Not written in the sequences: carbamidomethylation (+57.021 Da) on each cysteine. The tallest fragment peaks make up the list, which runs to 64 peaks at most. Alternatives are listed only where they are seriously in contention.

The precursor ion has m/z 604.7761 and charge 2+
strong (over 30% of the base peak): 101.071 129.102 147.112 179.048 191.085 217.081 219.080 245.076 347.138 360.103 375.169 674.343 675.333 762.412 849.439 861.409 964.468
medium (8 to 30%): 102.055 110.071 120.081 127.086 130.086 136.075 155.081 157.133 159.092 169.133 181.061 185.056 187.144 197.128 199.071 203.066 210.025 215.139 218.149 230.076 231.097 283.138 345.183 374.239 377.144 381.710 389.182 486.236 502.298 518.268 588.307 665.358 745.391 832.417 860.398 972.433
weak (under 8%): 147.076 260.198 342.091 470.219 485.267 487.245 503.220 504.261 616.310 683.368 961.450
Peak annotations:
  147.112 y(1)+
  260.198 y(2)+
  374.239 y(3)+
  502.298 y(4)+
  665.358 y(5)+
  762.412 y(6)+
  381.710 y(6)++
  849.439 y(7)+
  964.468 y(8)+
  245.076 b(2)+
  360.103 b(3)+
  129.102 y(1)-H2O+
  130.086 y(1)-NH3+
  485.267 y(4)-NH3+
  745.391 y(6)-NH3+
  832.417 y(7)-NH3+
  342.091 b(3)-H2O+
  217.081 a(2)+
  389.182 internal-PYQ
  503.220 internal-PYQN
  616.310 internal-PYQNI
  101.071 imm(Q)
  102.055 imm(E)
  136.075 imm(Y)
Sequence: DEDSPYQNIK, 0.99
Modified residues: none
Mass error: +1.6 ppm
Bonds covered: 8 of 9
Protein: Spermine synthase (SMS, P52788)
Protein positions: 142-151
Termini: one end was not made by the enzyme
Residues whose order the peaks leave open: D1-E2

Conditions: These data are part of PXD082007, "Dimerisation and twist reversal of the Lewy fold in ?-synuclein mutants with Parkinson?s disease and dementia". Material from Homo sapiens was analysed. Peptides were produced with trypsin as the protease. Fragmentation method: HCD.